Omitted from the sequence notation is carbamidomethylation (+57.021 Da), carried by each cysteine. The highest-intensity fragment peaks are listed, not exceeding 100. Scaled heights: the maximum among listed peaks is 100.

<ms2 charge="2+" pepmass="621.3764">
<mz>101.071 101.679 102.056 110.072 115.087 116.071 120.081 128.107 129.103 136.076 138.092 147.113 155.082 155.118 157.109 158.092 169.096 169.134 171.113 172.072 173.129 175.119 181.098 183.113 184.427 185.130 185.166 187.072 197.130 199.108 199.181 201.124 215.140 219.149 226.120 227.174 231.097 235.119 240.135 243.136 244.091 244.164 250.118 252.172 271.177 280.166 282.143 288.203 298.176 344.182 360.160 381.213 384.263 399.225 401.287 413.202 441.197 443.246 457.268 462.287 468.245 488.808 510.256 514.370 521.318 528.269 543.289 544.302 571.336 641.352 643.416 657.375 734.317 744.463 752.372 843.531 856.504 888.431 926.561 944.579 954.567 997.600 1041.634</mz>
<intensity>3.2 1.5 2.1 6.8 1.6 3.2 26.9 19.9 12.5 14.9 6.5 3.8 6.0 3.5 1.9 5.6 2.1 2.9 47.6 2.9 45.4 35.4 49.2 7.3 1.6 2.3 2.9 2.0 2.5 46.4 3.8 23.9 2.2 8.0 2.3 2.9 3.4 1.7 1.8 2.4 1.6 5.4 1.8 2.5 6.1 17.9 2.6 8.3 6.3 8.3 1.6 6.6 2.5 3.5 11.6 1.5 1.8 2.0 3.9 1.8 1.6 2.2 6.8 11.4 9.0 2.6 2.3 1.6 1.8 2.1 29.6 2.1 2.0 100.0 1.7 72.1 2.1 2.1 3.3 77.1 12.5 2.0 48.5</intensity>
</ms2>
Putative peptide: unknown

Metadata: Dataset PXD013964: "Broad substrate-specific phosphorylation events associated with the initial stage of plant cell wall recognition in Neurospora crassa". organism=Neurospora crassa. Conditions of this sample: strain: FGSC 2489; genotype: wild type; medium: Vogel's salts, pre-grown on 2% sucrose; treatment: cellobiose; dose: 0.5%; time: 2 minute. The protein sample was treated with trypsin for digestion. Data were collected on Q Exactive.